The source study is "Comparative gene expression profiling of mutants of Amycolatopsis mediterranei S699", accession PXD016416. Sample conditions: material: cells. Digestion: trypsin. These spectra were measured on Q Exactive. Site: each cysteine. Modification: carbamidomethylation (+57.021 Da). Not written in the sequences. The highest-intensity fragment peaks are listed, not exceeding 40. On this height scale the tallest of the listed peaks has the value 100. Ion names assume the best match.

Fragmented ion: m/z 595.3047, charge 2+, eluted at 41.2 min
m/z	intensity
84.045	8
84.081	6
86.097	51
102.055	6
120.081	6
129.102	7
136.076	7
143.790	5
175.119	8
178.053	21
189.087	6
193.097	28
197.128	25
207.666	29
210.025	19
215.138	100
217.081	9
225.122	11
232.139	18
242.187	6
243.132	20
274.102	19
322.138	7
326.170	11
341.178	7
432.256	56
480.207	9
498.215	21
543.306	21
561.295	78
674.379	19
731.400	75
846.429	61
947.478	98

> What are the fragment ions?
y1 +R = 175.12, y2 +G = 232.14, y4 +SL = 432.26, y5 +E = 561.30, y6 +L = 674.38, y7 +G = 731.40, y8 +D = 846.43, y9 +T = 947.48, b2 +EL = 243.13, b2-H2O = 225.12, b3-H2O = 326.17, b5-H2O = 498.22, a1 = 102.06, a2 = 215.14, internal TD-CO = 189.09, internal TD = 217.08, internal TDG = 274.10, E-H2O immonium = 84.05, L/I immonium = 86.10

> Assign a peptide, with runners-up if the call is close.
ELTDGLESLGR
How sure: 0.99